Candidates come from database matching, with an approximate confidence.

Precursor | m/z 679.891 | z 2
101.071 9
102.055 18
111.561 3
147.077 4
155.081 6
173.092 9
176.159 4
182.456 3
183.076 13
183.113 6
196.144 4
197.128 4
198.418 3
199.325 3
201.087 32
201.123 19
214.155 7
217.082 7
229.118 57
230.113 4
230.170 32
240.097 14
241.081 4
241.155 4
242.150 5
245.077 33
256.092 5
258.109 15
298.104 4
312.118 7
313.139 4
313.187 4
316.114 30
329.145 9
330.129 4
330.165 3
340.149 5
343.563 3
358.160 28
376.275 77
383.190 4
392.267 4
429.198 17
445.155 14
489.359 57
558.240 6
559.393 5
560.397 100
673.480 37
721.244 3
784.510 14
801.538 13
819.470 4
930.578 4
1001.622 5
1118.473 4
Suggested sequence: LDEAEQLALK[TMT6plex] (50%); else LDEAEQIALK[TMT6plex] (50%)
Mass alone cannot separate the I and L versions.
Precursor neutral mass: 1357.767 Da
Annotated peaks under the best match: 101.071 (imm(Q)) | 102.055 (imm(E)) | 173.092 (internal EA-CO) | 183.076 (internal EA-H2O) | 201.087 (internal EA) | 201.123 (a2) | 214.155 (internal QL-CO) | 217.082 (internal DE-CO) | 229.118 (b2) | 230.113 (internal EQ-CO) | 230.170 (intact tag) | 240.097 (internal EQ-H2O) | 242.150 (internal QL) | 245.077 (internal DE) | 258.109 (internal EQ) | 298.104 (internal DEA-H2O) | 312.118 (internal EAE-H2O) | 313.187 (internal QLA) | 316.114 (internal DEA) | 329.145 (internal AEQ) | 330.129 (internal EAE) | 330.165 (a3) | 340.149 (b3-H2O) | 358.160 (b3) | 376.275 (y1) | 429.198 (b4) | 445.155 (internal DEAE) | 489.359 (y2) | 558.240 (b5) | 560.397 (y3) | 673.480 (y4) | 784.510 (y5-NH3) | 801.538 (y5) | 930.578 (y6) | 1001.622 (y7)

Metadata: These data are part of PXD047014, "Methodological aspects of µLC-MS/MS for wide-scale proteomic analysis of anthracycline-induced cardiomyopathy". Taxon: Oryctolagus cuniculus. Sample details: strain: New Zealand White; material: left ventricular myocardium; tmt channels: daunorubicin-treated and saline control, 3 animals each. enzyme=trypsin. Mass spectrometer: Q Exactive. Fragmentation method: HCD.